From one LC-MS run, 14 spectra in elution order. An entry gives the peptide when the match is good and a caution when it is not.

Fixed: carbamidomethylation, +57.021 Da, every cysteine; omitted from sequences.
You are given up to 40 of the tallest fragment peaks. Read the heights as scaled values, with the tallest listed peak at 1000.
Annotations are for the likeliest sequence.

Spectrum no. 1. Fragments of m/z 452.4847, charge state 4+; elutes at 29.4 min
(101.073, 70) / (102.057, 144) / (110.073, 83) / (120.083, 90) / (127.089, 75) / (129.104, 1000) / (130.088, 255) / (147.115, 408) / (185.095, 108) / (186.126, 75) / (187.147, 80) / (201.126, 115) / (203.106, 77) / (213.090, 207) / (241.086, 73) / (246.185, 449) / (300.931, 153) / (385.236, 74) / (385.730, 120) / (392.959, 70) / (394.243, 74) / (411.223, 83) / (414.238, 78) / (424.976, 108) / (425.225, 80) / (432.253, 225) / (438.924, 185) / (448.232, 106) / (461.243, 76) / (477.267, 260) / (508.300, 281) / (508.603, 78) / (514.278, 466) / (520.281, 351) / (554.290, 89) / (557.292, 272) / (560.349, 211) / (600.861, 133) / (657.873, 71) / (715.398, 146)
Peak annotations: y1 +K = 147.115 | y2 +V = 246.185 | y4 +GE = 432.253 | y5 +K = 560.349 | y7(2+) +QV = 394.243 | y9(2+) +LD = 508.300 | y11(2+) +GK = 600.861 | y12(3+) +N = 438.924 | y13(2+) +D = 715.398 | y13(3+) = 477.267 | y14(3+) +E = 520.281 | y1-H2O = 129.104 | y1-NH3 = 130.088 | y4-H2O = 414.238 | y7-H2O(2+) = 385.236 | y7-NH3(2+) = 385.730 | b2-CH4SO = 185.095 | parent-NH3(4+) = 448.232 | internal GK = 186.126 | imm(Q) = 101.073 | imm(E) = 102.057
Top hit: M(+15.99)TEDNGKLDQVKGEVK, 0.99

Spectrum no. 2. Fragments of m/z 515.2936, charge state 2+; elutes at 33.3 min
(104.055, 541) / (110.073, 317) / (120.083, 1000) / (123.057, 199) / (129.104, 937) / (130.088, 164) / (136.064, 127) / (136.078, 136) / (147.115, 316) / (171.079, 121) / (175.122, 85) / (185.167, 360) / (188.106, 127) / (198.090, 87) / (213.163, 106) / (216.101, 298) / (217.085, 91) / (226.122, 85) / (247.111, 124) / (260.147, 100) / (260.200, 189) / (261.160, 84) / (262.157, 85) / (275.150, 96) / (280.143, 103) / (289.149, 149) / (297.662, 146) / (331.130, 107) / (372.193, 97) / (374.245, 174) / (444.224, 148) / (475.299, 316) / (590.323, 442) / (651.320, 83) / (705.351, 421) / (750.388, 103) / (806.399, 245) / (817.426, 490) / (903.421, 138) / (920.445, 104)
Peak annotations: y1 +R = 175.122 | y8 = 817.426 | b2 +VL = 213.163 | y7-NH3(2+) = 372.193 | a2 = 185.167
Top hit: VLGTNEGAIR, 0.60 or none of these, 0.40

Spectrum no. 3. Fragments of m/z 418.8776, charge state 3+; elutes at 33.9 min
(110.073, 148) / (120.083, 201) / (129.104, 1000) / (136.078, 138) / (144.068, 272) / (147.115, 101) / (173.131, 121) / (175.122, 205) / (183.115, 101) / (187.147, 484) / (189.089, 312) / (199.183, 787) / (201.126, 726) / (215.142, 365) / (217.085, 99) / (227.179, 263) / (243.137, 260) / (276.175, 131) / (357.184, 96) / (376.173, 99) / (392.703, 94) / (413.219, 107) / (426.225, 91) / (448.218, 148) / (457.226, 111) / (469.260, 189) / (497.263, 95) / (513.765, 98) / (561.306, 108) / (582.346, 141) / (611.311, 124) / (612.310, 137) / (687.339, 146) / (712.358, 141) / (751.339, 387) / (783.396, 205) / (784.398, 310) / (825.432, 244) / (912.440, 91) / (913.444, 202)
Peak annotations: y1 +K = 147.115 | y7 = 751.339 | y7(2+) = 376.173 | a2 = 201.126 | imm(F) = 120.083
Top hit: DLFKPSGDM(+15.99)TK, 0.60 or none of these, 0.40

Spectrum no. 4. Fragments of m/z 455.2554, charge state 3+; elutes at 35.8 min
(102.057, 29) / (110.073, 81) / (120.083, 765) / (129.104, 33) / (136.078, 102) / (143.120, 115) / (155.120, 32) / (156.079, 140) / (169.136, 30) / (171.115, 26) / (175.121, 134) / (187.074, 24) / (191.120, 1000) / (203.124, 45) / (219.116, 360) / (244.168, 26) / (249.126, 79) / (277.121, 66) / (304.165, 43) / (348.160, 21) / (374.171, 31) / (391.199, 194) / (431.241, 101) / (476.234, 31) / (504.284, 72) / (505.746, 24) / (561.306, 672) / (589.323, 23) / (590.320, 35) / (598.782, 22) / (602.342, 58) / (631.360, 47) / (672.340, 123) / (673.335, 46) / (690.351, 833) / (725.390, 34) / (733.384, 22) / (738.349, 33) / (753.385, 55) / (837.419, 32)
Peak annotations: y1 +R = 175.121 | y4 +ANA = 431.241 | y6 +SI = 631.360 | b6 = 733.384 | imm(Y) = 136.078
Top hit: VKDVYQSIANAR, 0.90

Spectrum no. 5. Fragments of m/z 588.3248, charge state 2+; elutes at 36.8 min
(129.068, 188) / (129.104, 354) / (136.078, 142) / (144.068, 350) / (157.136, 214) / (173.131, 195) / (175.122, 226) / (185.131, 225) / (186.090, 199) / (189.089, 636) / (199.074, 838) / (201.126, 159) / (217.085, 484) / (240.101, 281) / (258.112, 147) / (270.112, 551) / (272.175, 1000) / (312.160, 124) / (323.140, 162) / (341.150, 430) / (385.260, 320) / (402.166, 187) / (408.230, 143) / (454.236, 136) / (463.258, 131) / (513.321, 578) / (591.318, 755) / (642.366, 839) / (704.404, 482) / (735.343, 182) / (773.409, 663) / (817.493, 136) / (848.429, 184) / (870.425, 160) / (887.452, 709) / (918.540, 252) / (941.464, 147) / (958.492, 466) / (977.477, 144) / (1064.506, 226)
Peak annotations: y5 = 463.258 | y7 +GA = 591.318 | y8 +L = 704.404 | y9 +L = 817.493 | y10 +T = 918.540 | b2 +EQ = 258.112 | y1-H2O = 129.104 | b2-H2O = 240.101 | b3-H2O = 341.150 | b4-H2O = 454.236
Top hit: EQTLLGATGTGK, 0.90
Likely also present: DTANMEQLPR, 2+, precursor 587.79. Ions: y1 = 175.122 | b2 = 217.085 | y2 = 272.175 | y3 = 385.260 | b4 = 402.166 | y4 = 513.321 | y5 = 642.366 | y6 = 773.409 | y7 = 887.452 | y8 = 958.492

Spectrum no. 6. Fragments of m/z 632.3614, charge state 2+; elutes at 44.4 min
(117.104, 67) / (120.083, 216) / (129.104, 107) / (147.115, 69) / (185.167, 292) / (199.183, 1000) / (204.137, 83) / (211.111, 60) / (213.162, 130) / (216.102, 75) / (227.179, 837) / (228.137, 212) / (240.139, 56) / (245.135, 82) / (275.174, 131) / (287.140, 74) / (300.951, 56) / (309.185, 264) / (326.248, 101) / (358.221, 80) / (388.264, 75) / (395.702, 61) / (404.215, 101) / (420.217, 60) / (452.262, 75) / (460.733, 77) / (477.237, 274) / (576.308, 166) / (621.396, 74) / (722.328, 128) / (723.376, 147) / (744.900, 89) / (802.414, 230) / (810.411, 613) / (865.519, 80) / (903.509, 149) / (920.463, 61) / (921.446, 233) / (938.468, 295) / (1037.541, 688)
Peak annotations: y1 +K = 147.115 | y4 +GTD = 420.217 | y5 +G = 477.237 | y6 +V = 576.308 | y7 +F = 723.376 | y8 +S = 810.411 | y9 +Q = 938.468 | y10 +V = 1037.541 | b2 +II = 227.179 | b3 +V = 326.248 | y1-H2O = 129.104 | y9-H2O = 920.463 | y9-NH3 = 921.446 | y9-H2O(2+) = 460.733 | a2 = 199.183 | internal IV-CO = 185.167 | internal IV = 213.162 | internal QS = 216.102 | internal VQ = 228.137 | imm(F) = 120.083
Top hit: IIVQSFVGGTDK, 0.99

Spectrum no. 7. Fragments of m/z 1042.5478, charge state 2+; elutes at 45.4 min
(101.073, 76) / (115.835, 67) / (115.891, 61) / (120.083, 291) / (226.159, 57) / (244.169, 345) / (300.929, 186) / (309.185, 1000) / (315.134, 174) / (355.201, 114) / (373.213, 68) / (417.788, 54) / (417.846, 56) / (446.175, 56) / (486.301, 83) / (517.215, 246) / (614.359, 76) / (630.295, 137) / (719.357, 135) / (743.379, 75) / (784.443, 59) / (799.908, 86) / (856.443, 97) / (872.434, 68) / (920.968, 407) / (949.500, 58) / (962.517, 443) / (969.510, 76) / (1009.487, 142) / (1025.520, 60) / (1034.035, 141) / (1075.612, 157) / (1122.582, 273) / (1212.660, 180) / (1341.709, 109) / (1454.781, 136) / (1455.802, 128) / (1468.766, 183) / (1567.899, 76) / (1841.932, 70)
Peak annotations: y2 +PK = 244.169 | y3 +E = 373.213 | y4 +L = 486.301 | y5 +Q = 614.359 | y8 +PNH = 962.517 | y9 +L = 1075.612 | y10 +H = 1212.660 | y11 +E = 1341.709 | y12 +L = 1454.781 | y13(2+) +I = 784.443 | b3 +GEQ = 315.134 | b4 +M = 446.175 | b5 +A = 517.215 | b6 +I = 630.295 | b7 +L = 743.379 | b8 +E = 872.434 | b9 +H = 1009.487 | b10 +L = 1122.582 | b14(2+) = 799.908 | b15(2+) +L = 856.443 | b16(2+) +E = 920.968 | y2-H2O = 226.159 | y3-H2O = 355.201 | parent-NH3(2+) = 1034.035 | internal PNHQLE = 719.357 | imm(Q) = 101.073
Top hit: GEQMAILEHLPNHQLEPK, 0.99

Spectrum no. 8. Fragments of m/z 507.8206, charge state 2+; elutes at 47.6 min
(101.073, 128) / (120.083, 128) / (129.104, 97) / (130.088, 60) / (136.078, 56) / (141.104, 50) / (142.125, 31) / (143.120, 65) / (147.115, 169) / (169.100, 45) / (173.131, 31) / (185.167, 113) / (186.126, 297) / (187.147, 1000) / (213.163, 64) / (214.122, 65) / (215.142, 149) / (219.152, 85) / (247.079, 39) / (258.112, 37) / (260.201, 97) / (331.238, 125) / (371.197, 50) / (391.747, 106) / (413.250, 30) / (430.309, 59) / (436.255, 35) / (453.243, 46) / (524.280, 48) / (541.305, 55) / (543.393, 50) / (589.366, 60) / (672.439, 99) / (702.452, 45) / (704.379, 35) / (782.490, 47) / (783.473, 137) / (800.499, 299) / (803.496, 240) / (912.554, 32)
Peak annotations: y1 +K = 147.115 | y2 +I = 260.201 | y3 +A = 331.238 | y4 +V = 430.309 | y5 +L = 543.393 | y6 +E = 672.439 | y7 +Q = 800.499 | b2 +TI = 215.142 | y1-H2O = 129.104 | y1-NH3 = 130.088 | y7-H2O = 782.490 | y7-NH3 = 783.473 | y7-H2O(2+) = 391.747 | a2 = 187.147 | internal LV-CO = 185.167 | internal LV = 213.163 | internal QE = 258.112 | internal IQE = 371.197 | imm(Q) = 101.073
Top hit: TIQELVAIK, 0.99

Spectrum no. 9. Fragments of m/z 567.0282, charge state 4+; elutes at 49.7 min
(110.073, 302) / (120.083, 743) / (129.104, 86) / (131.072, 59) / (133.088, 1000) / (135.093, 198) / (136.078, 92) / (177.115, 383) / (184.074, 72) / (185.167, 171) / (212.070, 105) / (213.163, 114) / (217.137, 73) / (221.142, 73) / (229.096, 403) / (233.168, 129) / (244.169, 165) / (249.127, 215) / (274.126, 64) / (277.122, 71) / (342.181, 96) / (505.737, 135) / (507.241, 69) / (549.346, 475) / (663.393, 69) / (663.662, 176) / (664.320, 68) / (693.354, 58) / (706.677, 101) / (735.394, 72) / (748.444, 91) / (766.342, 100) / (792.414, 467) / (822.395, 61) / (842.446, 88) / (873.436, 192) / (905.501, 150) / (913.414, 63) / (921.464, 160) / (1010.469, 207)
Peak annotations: y4 = 507.241 | y6 +MQ = 766.342 | y7 +F = 913.414 | y8 +P = 1010.469 | y8(2+) = 505.737 | y17(3+) = 663.662 | y18(3+) +E = 706.677 | b2 +FE = 277.122 | a2 = 249.127 | imm(H) = 110.073 | imm(F) = 120.083
Top hit: FEAGRLDDTIHPFMQSMNR, 0.90
Likely also present: NNIGGWTFPK, 2+, precursor 567.30. Ions: b2 = 229.096 | y2 = 244.169 | b3 = 342.181 | y6 = 735.394 | y7 = 792.414 | y8 = 905.501

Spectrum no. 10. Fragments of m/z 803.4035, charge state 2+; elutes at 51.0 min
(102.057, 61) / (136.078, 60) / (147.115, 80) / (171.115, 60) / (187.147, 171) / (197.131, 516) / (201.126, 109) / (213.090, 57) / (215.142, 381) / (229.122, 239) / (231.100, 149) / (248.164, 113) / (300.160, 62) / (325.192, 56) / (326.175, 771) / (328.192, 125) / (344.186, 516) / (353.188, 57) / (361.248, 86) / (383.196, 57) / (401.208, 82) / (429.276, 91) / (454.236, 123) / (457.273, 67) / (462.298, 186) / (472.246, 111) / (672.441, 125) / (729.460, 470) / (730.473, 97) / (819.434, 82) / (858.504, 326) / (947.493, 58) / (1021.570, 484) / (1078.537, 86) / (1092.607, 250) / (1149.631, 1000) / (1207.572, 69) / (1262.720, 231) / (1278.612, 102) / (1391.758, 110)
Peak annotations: y1 +K = 147.115 | y7 = 819.434 | y8 +Q = 947.493 | y9 +M = 1078.537 | y10 +E = 1207.572 | y11 +A = 1278.612 | b2 +DL = 229.122 | b3 +V = 328.192 | a2 = 201.126 | imm(E) = 102.057
Top hit: DLVAEMQSTQNELK, 0.90

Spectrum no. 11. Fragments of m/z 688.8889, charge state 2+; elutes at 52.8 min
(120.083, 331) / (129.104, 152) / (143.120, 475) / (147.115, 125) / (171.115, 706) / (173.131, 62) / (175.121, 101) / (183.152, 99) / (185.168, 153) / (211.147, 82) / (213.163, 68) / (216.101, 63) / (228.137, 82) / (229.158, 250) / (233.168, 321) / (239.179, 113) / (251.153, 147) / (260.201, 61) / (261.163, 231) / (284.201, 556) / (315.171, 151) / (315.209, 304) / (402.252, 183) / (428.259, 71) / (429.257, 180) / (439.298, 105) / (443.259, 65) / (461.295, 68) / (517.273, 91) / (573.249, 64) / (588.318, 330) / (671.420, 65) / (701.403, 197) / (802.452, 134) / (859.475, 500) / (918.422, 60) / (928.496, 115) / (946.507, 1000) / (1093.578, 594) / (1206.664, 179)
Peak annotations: y1 +R = 175.121 | y3 +NI = 402.252 | y5 +AD = 588.318 | y6 +I = 701.403 | y7 +T = 802.452 | y8 +G = 859.475 | y9 +S = 946.507 | y10 +F = 1093.578 | y11 +L = 1206.664 | b2 +AV = 171.115 | b3 +L = 284.201 | y9-H2O = 928.496 | a2 = 143.120 | internal VL-CO = 185.168 | internal VL = 213.163 | internal NI = 228.137 | internal LF-CO = 233.168 | internal LF = 261.163 | imm(F) = 120.083
Top hit: AVLFSGTIADNIR, 0.99

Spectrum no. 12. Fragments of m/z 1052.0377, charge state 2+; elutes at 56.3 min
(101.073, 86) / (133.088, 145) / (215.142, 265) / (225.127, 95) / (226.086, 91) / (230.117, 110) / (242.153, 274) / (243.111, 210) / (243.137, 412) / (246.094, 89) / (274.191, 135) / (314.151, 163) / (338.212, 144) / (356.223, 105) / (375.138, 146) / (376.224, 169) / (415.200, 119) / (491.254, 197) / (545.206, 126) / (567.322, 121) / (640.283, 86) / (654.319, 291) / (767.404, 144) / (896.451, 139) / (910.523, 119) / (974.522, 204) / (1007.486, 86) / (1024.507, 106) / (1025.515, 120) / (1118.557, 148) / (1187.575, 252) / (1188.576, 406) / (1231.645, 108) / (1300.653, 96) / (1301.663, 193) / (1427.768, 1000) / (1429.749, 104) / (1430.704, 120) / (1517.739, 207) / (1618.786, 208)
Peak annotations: y2 +VR = 274.191 | y10 = 1118.557 | y11 +L = 1231.645 | y13 +PV = 1427.768 | b2 +MN = 246.094 | b3 +E = 375.138 | b5-H2O = 545.206 | imm(Q) = 101.073
Top hit: MNESTIPVLTELQNGSDVR, 0.90

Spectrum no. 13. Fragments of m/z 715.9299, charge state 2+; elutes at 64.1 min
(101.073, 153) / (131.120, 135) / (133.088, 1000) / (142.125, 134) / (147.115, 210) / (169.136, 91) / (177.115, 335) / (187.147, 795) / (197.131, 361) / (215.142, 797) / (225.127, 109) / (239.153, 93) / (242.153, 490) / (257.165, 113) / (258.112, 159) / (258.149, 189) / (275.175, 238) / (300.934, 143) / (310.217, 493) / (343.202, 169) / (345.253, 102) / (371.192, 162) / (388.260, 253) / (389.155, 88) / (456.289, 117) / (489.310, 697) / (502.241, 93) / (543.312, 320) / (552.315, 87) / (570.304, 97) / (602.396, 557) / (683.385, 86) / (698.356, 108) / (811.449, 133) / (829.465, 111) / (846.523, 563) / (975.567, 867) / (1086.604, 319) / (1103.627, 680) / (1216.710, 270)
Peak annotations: y1 +K = 147.115 | y2 +Q = 275.175 | y3 +L = 388.260 | y4 +T = 489.310 | y5 +L = 602.396 | y7 +MI = 846.523 | y8 +E = 975.567 | y9 +Q = 1103.627 | y9(2+) = 552.315 | y10 +I = 1216.710 | b2 +LT = 215.142 | b4 +IQ = 456.289 | b7 +EMI = 829.465 | y2-H2O = 257.165 | y2-NH3 = 258.149 | y9-NH3 = 1086.604 | y9-H2O(2+) = 543.312 | b2-H2O = 197.131 | b3-H2O = 310.217 | b7-H2O = 811.449 | a2 = 187.147 | internal IQ = 242.153 | internal QE = 258.112 | internal TIQ = 343.202 | internal QEM = 389.155 | internal IQEM = 502.241 | imm(Q) = 101.073
Top hit: LTIQEMILTLQK, 0.99

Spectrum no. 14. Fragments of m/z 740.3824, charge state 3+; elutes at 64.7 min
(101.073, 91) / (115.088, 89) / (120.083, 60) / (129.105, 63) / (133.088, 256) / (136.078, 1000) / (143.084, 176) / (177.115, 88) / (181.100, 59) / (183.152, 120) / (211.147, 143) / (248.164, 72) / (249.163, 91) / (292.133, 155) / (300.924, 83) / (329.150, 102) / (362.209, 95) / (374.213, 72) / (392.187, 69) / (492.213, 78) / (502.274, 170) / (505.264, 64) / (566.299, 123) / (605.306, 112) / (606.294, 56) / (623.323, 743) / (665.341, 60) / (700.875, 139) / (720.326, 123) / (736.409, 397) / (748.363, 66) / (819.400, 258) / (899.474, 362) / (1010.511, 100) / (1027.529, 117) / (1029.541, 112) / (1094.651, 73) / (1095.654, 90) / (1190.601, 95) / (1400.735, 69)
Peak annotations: y2 +TK = 248.164 | y3 +N = 362.209 | y5 +GF = 566.299 | y6 +G = 623.323 | y7 +L = 736.409 | y8 +Y = 899.474 | y9 +Q = 1027.529 | y10 +Y = 1190.601 | y12 +PL = 1400.735 | y12(2+) = 700.875 | b2 +AA = 143.084 | b4 +AD = 329.150 | b5 +Y = 492.213 | b7 +LD = 720.326 | b8 +V = 819.400 | b10 +PL = 1029.541 | y1-H2O = 129.105 | y6-H2O = 605.306 | y6-NH3 = 606.294 | y9-NH3 = 1010.511 | y9-H2O(2+) = 505.264 | a2 = 115.088 | internal PL-CO = 183.152 | internal PL = 211.147 | internal YQ = 292.133 | internal PLY = 374.213 | internal DYL = 392.187 | internal PLYQ = 502.274 | internal PLYQY = 665.341 | imm(Q) = 101.073 | imm(F) = 120.083 | imm(Y) = 136.078
Top hit: AAADYLDVPLYQYLGGFNTK, 0.99

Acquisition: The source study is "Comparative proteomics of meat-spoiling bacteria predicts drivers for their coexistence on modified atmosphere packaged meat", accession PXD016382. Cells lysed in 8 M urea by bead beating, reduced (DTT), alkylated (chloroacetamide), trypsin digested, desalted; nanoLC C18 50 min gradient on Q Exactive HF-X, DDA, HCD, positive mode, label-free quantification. Recorded for this sample: material: bacterial cells; medium: meat simulation medium; time: exponential growth phase. The digest was prepared with trypsin. Spectra from Q Exactive HF-X, fragmentation method HCD.